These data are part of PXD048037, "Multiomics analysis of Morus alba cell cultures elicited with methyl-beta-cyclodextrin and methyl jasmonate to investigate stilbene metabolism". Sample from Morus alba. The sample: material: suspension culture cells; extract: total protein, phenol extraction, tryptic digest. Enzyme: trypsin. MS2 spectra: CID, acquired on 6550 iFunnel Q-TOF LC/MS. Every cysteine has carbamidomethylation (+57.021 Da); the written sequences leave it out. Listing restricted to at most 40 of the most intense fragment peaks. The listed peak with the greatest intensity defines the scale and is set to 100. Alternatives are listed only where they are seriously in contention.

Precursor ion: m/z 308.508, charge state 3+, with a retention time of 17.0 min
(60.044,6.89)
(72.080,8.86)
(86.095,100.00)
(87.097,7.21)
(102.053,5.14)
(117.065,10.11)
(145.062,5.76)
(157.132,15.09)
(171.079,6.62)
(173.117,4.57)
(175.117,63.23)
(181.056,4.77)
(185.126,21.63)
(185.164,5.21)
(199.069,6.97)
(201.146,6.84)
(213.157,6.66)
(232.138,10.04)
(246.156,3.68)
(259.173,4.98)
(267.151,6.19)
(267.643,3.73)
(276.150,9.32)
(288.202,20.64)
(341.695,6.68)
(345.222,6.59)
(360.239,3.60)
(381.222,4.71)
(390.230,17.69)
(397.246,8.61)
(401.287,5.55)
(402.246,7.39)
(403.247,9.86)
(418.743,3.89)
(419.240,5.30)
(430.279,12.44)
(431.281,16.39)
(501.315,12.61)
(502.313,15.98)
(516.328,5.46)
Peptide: SGPHSIIGR - 0.90
Mods: none
Formula: C39H66N14O12
Theoretical neutral mass: 922.4985 Da
Intensity explained: 49%
Bond coverage: 5 of 8
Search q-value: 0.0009
Observed mass: 922.502 Da
Peak assignments: 175.117 (y1), 232.138 (y2), 345.222 (y3), 173.117 (y3^2), 390.230 (y7^2), 418.743 (y8^2), 145.062 (b2), 381.222 (y7-H2O^2), 60.044 (a1), 117.065 (a2), 86.095 (imm. L/I), 87.097 (imm. L/I isotope)